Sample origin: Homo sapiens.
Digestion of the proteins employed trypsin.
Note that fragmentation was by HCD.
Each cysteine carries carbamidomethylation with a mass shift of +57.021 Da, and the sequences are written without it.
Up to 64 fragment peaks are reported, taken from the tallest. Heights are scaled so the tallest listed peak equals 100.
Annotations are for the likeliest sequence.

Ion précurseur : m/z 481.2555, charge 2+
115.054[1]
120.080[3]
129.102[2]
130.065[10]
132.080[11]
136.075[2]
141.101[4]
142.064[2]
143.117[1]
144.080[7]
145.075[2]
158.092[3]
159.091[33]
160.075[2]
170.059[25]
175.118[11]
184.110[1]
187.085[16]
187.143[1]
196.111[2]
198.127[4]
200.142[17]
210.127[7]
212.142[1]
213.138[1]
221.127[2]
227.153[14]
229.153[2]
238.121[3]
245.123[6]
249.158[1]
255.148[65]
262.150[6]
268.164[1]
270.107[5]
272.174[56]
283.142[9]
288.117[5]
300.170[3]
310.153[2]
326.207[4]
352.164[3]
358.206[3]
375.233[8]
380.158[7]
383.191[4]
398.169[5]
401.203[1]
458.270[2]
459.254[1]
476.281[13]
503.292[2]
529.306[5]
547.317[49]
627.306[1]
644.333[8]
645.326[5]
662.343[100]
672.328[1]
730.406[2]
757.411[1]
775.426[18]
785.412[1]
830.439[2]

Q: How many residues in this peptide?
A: Its length is 8 residues.

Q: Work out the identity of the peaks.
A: y1 +R at 175.118 | y2 +S at 262.150 | y3 +I at 375.233 | y4 +T at 476.281 | y5 +A at 547.317 | y6 +N(+0.98) at 662.343 | y7 +I at 775.426 | b2 +WI at 300.170 | y1-NH3 at 158.092 | y2-NH3 at 245.123 | y3-NH3 at 358.206 | y4-H2O at 458.270 | y4-NH3 at 459.254 | y5-H2O at 529.306 | y6-H2O at 644.333 | y7-H2O at 757.411 | b3-NH3 at 398.169 | a2 at 272.174 | N(+0.98)AT-H2O internal at 270.107 | N(+0.98)AT internal at 288.117 | IN(+0.98)AT internal at 401.203 | W immonium at 159.091

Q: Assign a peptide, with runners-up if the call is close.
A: WIN(+0.98)ATISR (very high)

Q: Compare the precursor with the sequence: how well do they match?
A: The calculated m/z is 481.2587, so the error is -6.7 ppm.

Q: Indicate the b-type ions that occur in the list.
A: b2.

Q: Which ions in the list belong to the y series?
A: y1, y2, y3, y4, y5, y6 and y7.